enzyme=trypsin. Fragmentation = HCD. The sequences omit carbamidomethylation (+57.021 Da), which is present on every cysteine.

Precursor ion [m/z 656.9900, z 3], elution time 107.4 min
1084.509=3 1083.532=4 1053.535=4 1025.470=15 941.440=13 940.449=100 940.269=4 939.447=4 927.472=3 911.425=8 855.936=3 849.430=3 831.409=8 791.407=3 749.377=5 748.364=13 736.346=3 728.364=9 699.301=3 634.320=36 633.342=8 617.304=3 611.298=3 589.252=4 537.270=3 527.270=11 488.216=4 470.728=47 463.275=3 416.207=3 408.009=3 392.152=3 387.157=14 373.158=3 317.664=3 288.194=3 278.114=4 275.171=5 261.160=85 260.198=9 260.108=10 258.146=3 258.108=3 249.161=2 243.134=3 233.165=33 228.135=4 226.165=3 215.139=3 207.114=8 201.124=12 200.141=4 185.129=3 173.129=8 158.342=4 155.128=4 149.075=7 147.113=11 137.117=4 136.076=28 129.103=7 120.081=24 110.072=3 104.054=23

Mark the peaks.
147.113,y1
275.171,y2
537.270,y4
634.320,y5
317.664,y5 2+
748.364,y6
911.425,y7
1025.470,y8
260.108,b2
831.409,b7
416.207,b7 2+
611.298,b10 2+
129.103,y1-H2O
258.146,y2-NH3
927.472,b8-NH3
488.216,internal PFDQ
104.054,immonium M
120.081,immonium F
136.076,immonium Y

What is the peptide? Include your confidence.
- MQEKVQSINYNPFDQK, near certain